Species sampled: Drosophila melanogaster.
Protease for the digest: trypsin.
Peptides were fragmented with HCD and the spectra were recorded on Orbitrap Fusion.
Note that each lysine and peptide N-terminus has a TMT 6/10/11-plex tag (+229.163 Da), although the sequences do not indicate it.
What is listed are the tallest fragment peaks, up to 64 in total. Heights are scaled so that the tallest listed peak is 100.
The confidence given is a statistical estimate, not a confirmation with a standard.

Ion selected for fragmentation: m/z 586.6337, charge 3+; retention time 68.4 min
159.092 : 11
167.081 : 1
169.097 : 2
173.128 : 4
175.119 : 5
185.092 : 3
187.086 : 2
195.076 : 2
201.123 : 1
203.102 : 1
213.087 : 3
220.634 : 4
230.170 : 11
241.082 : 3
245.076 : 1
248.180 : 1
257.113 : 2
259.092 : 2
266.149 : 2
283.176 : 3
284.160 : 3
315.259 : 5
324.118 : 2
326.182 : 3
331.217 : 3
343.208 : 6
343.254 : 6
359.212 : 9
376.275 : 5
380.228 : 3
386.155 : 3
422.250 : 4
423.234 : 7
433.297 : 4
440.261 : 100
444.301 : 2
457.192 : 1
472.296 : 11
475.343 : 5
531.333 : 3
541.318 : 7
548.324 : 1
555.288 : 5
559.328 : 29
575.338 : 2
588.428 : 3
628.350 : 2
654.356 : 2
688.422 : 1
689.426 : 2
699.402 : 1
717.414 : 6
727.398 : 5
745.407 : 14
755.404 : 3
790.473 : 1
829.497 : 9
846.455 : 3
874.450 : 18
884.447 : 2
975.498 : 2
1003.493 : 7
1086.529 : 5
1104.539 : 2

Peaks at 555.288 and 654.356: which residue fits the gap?
Gap of 99.068 observed, consistent with residue mass 99.068 for valine (V).

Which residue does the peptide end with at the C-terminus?
Arginine (R)

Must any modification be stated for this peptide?
Modifications to report: none.

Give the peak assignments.
y1 at 175.119, y3 at 343.208, y4 at 440.261, y4 2+ at 220.634, y5 at 555.288, y6 at 654.356, y7 at 755.404, y8 at 884.447, b1 at 359.212, b2 at 472.296, b3 at 559.328, b4 at 745.407, b5 at 874.450, b6 at 1003.493, b7 at 1104.539, y3-NH3 at 326.182, y4-H2O at 422.250, y4-NH3 at 423.234, b3-H2O at 541.318, b4-H2O at 727.398, b7-H2O at 1086.529, a1 at 331.217, a2 at 444.301, a3 at 531.333, a4 at 717.414, a5 at 846.455, a6 at 975.498, internal PA at 169.097, internal LS-CO at 173.128, internal DP-CO at 185.092, internal LS at 201.123, internal DP at 213.087, internal EE-H2O at 241.082, internal EE at 259.092, internal PPA at 266.149, imm W at 159.092, whole tag at 230.170

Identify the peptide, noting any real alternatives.
ELSWEETVDPPAR
Est. probability: 0.99

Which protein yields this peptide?
alpha-glucosidase (CG14935, A9UND4), residues 410 to 422; it is shared, with other genes numbering 2.